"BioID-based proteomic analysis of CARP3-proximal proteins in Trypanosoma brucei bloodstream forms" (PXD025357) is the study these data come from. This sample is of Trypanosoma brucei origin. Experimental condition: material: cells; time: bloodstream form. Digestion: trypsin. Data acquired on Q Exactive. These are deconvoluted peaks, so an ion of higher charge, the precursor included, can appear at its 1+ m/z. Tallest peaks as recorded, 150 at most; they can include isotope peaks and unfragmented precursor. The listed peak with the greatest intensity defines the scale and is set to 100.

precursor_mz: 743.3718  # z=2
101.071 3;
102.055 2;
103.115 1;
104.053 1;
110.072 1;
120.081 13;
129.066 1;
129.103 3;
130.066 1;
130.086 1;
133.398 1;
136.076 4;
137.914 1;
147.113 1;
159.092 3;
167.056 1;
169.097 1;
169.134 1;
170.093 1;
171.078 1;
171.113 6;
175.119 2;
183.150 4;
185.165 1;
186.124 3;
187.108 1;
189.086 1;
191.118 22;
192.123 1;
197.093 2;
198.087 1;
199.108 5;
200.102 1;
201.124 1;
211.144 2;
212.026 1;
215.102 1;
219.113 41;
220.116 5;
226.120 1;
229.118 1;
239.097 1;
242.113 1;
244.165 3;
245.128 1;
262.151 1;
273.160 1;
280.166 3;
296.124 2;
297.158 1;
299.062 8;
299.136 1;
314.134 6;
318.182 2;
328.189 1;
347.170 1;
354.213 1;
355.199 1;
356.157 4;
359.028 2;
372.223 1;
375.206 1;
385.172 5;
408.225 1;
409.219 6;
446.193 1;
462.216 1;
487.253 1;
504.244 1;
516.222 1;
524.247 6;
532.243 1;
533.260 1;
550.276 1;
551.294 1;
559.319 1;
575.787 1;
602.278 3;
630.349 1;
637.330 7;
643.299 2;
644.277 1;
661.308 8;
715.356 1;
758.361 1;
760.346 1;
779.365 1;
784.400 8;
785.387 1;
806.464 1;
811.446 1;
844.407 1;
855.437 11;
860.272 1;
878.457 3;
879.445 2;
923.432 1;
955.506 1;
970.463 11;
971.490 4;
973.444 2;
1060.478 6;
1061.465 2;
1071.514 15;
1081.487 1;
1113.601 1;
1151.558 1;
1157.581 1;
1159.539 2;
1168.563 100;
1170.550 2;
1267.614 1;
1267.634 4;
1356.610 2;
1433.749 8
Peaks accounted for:
ion	m/z
y1+ +R	175.12
y2+ +S	262.15
y3+ +F	409.22
y4+ +D	524.25
y5+ +L	637.33
y6+ +F	784.40
y7+ +A	855.44
y8+ +D	970.46
y9+ +T	1071.51
y10+ +P	1168.56
y11+ +V	1267.63
b2+ +AF	219.11
b3+ +V	318.18
y2-NH3+	245.13
a2+	191.12
internal PT-CO	171.11
internal PT	199.11
internal LD-CO	201.12
internal LD	229.12
internal PTD-H2O	296.12
internal PTD	314.13
internal PTDA	385.17
internal PTDAF	532.24
F immonium	120.08
a2+ iso1	192.12
b2+ iso1	220.12
Call: AFVPTDAFLDFSR
Estimated confidence: firm
Molecular formula: C70H100N16O20
Precursor mass error: -0.6 ppm
Bond coverage: 11 of 12
Protein match: Uncharacterized protein (Tb08.29O4.300, Q57VN5)
Location: 175-187
Order taken from the database: A1-F2